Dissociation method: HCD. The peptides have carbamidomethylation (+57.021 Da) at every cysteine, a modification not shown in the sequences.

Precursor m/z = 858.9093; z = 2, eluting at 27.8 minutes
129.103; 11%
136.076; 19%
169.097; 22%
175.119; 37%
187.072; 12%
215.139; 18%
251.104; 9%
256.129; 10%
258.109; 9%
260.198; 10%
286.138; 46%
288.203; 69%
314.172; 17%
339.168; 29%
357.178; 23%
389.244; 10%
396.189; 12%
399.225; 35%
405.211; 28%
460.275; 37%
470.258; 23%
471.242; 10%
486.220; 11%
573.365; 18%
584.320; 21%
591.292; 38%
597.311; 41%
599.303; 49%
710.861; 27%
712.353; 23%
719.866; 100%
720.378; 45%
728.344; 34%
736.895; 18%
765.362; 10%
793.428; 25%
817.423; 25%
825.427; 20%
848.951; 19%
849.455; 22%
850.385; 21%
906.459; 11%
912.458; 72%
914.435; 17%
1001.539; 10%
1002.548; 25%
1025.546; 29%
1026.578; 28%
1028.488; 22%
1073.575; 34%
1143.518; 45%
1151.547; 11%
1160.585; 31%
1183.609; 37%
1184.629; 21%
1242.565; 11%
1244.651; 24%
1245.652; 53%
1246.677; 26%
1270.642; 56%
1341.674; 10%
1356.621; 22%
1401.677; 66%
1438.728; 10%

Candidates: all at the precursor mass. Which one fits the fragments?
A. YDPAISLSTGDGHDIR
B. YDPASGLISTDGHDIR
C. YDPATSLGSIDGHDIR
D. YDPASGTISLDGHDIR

Candidate D, YDPASGTISLDGHDIR.

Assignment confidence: 99%
Labelled peaks:
  136.08 immonium Y
  175.12 y1+
  251.10 a2+
  256.13 PAS internal
  286.14 LDG internal
  288.20 y2+
  597.31 y5+
  710.86 y14-H2O++
  719.87 y14++
  825.43 y7+
  850.39 parent-NH3++
  912.46 y8+
  1025.55 y9+
  1183.61 y11+
  1270.64 y12+
  1341.67 y13+
  1438.73 y14+